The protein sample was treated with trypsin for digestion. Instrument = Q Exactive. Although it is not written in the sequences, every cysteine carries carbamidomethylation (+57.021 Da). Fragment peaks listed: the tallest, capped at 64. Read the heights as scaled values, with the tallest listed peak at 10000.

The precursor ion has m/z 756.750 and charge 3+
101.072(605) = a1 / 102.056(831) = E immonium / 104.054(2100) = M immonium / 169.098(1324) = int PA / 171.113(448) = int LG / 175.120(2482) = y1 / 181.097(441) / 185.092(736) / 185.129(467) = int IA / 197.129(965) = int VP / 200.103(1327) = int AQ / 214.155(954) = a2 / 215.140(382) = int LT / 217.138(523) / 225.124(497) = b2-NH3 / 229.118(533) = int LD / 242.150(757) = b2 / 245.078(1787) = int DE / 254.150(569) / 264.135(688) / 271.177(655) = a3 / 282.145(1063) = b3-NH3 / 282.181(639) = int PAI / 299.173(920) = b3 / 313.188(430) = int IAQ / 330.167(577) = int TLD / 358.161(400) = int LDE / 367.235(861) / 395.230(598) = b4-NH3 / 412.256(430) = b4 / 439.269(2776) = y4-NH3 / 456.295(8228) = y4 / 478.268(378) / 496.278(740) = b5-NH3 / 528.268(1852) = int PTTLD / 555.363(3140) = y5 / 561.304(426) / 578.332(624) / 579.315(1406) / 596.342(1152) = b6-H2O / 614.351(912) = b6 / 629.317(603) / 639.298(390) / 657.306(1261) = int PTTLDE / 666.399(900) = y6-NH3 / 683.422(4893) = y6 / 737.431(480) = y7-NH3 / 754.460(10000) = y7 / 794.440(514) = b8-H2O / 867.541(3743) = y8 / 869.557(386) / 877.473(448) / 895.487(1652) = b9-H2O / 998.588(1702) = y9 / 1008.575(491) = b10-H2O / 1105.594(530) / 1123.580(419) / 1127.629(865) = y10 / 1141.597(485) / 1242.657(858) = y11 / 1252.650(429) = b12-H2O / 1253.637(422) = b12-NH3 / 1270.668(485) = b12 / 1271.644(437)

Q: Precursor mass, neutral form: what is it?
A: It comes to 2267.228 Da, via (m/z − 1.00728) × 3.

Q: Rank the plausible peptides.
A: {"QLGLTTPTTLDEMIAQVPAIR": "99%"}